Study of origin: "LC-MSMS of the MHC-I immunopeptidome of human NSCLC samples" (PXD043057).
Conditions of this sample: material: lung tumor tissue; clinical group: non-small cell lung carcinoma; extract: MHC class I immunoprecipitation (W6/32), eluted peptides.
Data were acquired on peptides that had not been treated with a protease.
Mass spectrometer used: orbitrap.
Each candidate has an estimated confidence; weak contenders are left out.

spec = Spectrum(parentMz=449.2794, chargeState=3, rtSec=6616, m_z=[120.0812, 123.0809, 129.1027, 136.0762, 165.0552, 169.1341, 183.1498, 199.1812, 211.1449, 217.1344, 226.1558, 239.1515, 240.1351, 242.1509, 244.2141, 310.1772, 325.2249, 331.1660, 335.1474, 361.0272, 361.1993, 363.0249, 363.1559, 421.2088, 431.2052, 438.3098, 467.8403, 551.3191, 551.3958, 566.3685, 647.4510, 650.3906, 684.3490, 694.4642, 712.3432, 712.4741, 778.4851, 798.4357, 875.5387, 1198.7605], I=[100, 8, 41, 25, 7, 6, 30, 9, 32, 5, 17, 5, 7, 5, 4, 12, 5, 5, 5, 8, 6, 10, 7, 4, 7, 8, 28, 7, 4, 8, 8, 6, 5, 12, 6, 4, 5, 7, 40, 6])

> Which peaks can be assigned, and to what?
310.1772 y2
551.3191 y4
650.3906 y5
778.4851 y6
875.5387 y7
1198.7605 y10
421.2088 y3-NH3
217.1344 a2
183.1498 int. PL-CO
211.1449 int. PL
226.1558 int. PK
242.1509 int. LQ
325.2249 int. PKV
438.3098 int. LPKV
566.3685 int. PKVLQ
694.4642 int. PKVLQK
120.0812 immonium F
136.0762 immonium Y

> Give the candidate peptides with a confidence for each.
FPLLPKVLQKY (confidence 99%)

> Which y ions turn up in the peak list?
y2, y4, y5, y6, y7 and y10.